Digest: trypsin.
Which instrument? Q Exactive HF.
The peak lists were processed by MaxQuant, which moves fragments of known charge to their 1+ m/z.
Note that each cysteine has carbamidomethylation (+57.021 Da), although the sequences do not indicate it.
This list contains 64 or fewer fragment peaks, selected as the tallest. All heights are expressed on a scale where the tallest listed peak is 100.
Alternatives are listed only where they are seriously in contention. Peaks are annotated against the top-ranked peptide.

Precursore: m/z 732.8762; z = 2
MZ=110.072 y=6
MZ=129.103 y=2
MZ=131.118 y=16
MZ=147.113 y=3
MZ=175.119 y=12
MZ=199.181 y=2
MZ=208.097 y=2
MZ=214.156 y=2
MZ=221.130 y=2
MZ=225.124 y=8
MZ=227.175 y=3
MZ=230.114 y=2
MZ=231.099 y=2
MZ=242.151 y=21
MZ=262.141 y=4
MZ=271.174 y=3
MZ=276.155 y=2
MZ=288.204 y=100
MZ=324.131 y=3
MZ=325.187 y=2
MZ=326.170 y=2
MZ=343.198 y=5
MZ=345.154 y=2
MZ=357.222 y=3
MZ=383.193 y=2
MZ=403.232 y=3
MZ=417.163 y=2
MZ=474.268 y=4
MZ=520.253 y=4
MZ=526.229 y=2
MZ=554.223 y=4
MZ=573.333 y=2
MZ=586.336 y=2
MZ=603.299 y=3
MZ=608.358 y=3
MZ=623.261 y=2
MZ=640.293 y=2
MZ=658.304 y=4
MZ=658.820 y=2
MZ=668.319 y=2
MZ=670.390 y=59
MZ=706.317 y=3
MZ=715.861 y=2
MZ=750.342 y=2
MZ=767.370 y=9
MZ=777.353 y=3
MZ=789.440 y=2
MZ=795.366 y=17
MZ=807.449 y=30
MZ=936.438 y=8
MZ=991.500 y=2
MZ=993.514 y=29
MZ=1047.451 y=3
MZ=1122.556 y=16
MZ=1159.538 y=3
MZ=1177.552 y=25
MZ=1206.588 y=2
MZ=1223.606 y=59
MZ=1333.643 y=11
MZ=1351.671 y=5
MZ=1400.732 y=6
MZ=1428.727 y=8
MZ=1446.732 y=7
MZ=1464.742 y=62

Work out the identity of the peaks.
- y2, 288.204
- precursor, 1464.742
- y11, 1223.606
- y6, 670.390
- y7, 807.449
- y9, 993.514
- b11, 1177.552
- b2, 242.151
- b7, 795.366
- y10, 1122.556
- y1, 175.119
- y12-H2O, 1333.643
- a7, 767.370
- b2-NH3, 225.124
- immonium H, 110.072
- y12, 1351.671
- b3, 343.198
- b6, 658.304
- y4, 474.268
- y2-NH3, 271.174
- b7-H2O, 777.353
- b11-H2O, 1159.538
- int(GEH), 324.131
- y3, 403.232
- y11-H2O²⁺, 603.299
- b6-H2O, 640.293
- b3-H2O, 325.187
- y11-NH3, 1206.588
- int(QT), 230.114
- int(PVAD), 383.193
- int(TE), 231.099
- y7-H2O, 789.440
- a2, 214.156
- y5, 573.333
- b3-NH3, 326.170
- int(TEGE), 417.163

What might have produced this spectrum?
1) LQTEGEHPVADLR (confidence 99%)

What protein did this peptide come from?
Ferritin-like domain-containing protein (SRIMR7_27815, A0ABY3Z868), residues 385 to 397.

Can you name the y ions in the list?
y1, y2, y3, y4, y5, y6, y7, y9, y10, y11 and y12.

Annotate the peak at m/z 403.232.
Peak at m/z 403.232, assigned y3: the last 3 residues (DLR), charge 1+.

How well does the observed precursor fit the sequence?
Error in ppm: +0.7 (calculated m/z 732.8757).